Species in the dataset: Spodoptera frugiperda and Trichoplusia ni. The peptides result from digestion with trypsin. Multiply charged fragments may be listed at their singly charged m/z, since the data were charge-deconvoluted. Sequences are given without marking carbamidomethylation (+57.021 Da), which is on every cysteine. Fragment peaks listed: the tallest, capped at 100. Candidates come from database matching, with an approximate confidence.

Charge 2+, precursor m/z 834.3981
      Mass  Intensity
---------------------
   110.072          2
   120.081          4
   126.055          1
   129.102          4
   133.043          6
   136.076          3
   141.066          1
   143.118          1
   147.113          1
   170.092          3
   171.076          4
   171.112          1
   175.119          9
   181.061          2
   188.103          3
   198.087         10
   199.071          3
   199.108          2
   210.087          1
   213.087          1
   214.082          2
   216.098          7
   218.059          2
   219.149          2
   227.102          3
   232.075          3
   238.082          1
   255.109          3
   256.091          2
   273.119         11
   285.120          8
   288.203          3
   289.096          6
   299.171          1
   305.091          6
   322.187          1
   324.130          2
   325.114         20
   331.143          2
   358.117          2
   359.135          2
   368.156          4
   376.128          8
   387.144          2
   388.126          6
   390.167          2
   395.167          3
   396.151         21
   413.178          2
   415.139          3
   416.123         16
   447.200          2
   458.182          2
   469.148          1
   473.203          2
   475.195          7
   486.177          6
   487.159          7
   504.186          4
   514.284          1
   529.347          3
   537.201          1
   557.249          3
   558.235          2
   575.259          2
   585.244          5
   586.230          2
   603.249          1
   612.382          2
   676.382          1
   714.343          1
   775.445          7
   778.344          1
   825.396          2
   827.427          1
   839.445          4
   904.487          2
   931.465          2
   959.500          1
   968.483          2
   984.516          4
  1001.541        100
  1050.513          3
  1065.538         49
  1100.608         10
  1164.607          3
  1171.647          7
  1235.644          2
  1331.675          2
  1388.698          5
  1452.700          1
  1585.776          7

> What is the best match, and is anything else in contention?
QSGCAVPEYM[Oxidation]LQLR
Posterior probability: 0.99

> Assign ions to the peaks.
1001.541 → y8-CH4SO
1065.538 → y8
416.123 → b4-NH3
273.119 → b3
1100.608 → y9-CH4SO
198.087 → b2-H2O
175.119 → y1
376.128 → int(SGCA)
775.445 → y6-CH4SO
216.098 → b2
487.159 → b5-NH3
1171.647 → y10-CH4SO
486.177 → b5-H2O
133.043 → imm. C(cam)
289.096 → int(GCA)
305.091 → int(SGC)
585.244 → b6-H2O
1388.698 → y12-CH4SO
504.186 → b5
839.445 → y6
188.103 → a2
136.076 → imm. Y
415.139 → b4-H2O
1164.607 → y9
255.109 → b3-H2O
199.071 → b2-NH3
529.347 → y4
288.203 → y2
904.487 → y7-CH4SO
586.230 → b6-NH3
1331.675 → y11-CH4SO
331.143 → int(CAV)
390.167 → int(PEY)
1235.644 → y10
612.382 → y5-CH4SO
256.091 → b3-NH3
968.483 → y7
825.396 → precursor-H2O++
575.259 → a6
537.201 → int(PEYM[Oxidation])
676.382 → y5
603.249 → b6
778.344 → int(PEYM[Oxidation]LQ)
1452.700 → y12

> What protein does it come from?
Probable ATP-dependent RNA helicase DDX52 (LOC118269056, A0A9R0D4D0, Spodoptera frugiperda), residues 509 to 522.

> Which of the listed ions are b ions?
b2, b3, b5 and b6.

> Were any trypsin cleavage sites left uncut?
It has none.